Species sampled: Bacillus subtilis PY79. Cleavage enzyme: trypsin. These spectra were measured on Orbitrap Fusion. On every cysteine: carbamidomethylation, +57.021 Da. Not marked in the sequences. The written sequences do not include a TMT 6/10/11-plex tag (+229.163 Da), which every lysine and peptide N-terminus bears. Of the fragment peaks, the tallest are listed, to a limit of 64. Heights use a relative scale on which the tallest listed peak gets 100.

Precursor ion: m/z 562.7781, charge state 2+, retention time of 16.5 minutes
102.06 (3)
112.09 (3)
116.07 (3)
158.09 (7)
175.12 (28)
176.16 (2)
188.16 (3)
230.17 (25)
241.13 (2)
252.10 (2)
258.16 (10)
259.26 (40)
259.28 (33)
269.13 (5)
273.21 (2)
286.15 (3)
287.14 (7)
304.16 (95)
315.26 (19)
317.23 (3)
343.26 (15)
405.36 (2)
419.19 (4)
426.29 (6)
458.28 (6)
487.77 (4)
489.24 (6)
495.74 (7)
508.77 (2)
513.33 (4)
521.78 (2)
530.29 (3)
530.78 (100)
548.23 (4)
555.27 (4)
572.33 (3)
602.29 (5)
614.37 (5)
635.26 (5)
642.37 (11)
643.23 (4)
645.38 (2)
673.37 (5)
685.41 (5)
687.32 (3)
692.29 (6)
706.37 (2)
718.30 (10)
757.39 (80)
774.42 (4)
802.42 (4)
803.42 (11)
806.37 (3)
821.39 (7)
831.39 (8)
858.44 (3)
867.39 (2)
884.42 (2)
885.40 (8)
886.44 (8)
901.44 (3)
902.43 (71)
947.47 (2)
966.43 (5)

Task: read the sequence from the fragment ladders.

At charge 2+, a precursor m/z of 562.7781 gives a neutral mass of 1123.542 Da.

y ions: C-terminus first, starting mass water plus a proton (19.018):
y1 175.12: +156.10 = R
y2 304.16: +129.04 = E
y3 419.19: +115.03 = D
y4 548.23: +129.04 = E
y5 635.26: +87.03 = S
Between the last y ion and the whole peptide (MH+): 489.29 = perhaps L/I + M(+15.99), or P + Y, after taking off the terminal +229.16 (order unknown)

Beginning at a proton (1.007), read the b ions from the N-terminus:
b1 343.26: +342.25 = L/I with the terminal +229.16
b? 706.37: +363.11 = residues not identified by this step
b? 821.39: +115.02 = D
Going from the last b ion to the whole peptide (MH+ minus water): 285.15 = perhaps E + R, or V + W (order unknown)

From b 343.26, y 635.26 and the neutral mass: 147.04 = M(+15.99)

The match is LM[+15.9949]SEDER (calculated mass 1123.538 Da). The ladders do not distinguish L from I.

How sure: near certain
Labelled peaks: 102.06 [imm. E], 112.09 [imm. R-NH3], 158.09 [y1-NH3], 175.12 [y1], 230.17 [cleaved tag], 286.15 [y2-H2O], 287.14 [y2-NH3], 304.16 [y2], 315.26 [a1], 343.26 [b1], 419.19 [y3], 426.29 [b2-CH4SO], 513.33 [b3-CH4SO], 530.78 [precursor-CH4SO 2+], 548.23 [y4], 635.26 [y5], 642.37 [b4-CH4SO], 706.37 [b4], 718.30 [y6-CH4SO], 757.39 [b5-CH4SO], 821.39 [b5], 886.44 [b6-CH4SO]